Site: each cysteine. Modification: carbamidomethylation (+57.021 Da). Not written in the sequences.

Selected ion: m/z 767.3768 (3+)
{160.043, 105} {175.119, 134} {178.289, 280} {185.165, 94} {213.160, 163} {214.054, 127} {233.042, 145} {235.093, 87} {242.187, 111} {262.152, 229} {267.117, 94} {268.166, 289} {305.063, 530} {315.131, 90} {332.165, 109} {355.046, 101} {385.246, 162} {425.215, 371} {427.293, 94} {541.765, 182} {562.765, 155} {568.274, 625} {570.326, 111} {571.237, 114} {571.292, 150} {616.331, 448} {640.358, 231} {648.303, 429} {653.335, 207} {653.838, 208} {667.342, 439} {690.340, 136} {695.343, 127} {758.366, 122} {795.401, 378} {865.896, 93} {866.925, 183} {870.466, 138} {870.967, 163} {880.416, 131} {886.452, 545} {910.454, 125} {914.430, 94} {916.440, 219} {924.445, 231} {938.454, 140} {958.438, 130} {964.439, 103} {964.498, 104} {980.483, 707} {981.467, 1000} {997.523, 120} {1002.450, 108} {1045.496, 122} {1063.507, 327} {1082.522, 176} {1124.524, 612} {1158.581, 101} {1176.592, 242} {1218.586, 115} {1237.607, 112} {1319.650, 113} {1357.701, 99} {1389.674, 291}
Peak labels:
y1 175.119
y2 262.152
y3 425.215
y4 568.274
y5 667.342
y6 795.401
y7 924.445
y8 981.467
y9 1124.524
y9(2+) 562.765
y10 1237.607
y15(2+) 865.896
y17(2+) 958.438
b4 385.246
b6 570.326
b10 916.440
b11 1063.507
b12 1176.592
b13 1319.650
y8-NH3 964.439
b3-H2O 268.166
b11-H2O 1045.496
b12-H2O 1158.581
internal IV-CO 185.165
internal IV 213.160
internal GEQ 315.131
Putative IDs:
  ATIVNAGSSDFLE(me)GEQVE(me)YSR - 90%
Modifications: methylation on E13 and methylation on E18
Share of listed intensity explained: 47%
Protein match: DNA-directed RNA polymerase subunit beta' (rpoC, P0A8T8)
Residues: 1264-1284
Organism: Escherichia coli
Neutral mass: 2299.109 Da

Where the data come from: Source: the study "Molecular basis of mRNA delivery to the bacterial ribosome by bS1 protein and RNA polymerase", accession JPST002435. Sample from Escherichia coli. Whole-cell cross-linking of E. coli, RpoB pull-down, digestion, peptide size-exclusion chromatography fractionation; LC-MS/MS on Orbitrap Fusion Lumos. Conditions of this sample: fraction: peptide SEC fraction 8. Digest: trypsin. For these measurements the instrument was Orbitrap Fusion Lumos and fragmentation was done by HCD.